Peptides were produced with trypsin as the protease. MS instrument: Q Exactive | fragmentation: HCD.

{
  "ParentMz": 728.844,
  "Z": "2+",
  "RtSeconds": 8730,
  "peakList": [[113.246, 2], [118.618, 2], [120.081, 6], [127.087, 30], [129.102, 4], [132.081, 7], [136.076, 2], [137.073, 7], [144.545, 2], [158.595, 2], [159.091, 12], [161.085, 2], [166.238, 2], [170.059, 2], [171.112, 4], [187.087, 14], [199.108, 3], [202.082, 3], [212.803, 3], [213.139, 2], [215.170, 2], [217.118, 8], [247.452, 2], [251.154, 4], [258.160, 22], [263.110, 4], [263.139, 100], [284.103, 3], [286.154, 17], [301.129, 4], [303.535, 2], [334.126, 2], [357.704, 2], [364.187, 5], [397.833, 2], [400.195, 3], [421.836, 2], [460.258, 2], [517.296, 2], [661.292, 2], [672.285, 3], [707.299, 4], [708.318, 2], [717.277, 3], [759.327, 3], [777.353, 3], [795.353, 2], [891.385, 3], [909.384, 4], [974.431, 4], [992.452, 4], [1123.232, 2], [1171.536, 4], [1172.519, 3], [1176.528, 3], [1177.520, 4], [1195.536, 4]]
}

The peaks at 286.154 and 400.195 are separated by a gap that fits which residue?
The two peaks differ by 114.041; this matches asparagine (N), residue mass 114.043.

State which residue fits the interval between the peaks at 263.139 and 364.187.
Gap 101.048: threonine (T), residue mass 101.048.

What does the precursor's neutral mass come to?
Neutral mass: 1455.673 Da; formula: (m/z − 1.00728) × 2.

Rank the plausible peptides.
VWNSDDKFTTPF
Posterior probability: 98%

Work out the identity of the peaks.
y2 (263.139); y3 (364.187); y10 (1171.536); b2 (286.154); b3 (400.195); b6 (717.277); b8 (992.452); b8-H2O (974.431); b10-H2O (1176.528); b10-NH3 (1177.520); a2 (258.160); internal TP-CO (171.112); internal TP (199.108); internal NS (202.082); internal WN (301.129); immonium F (120.081); immonium W (159.091)

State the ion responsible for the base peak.
The m/z 263.139 peak is y2, meaning the last 2 residues (PF), charge 1+.

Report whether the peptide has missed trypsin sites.
1, C-terminal to K7.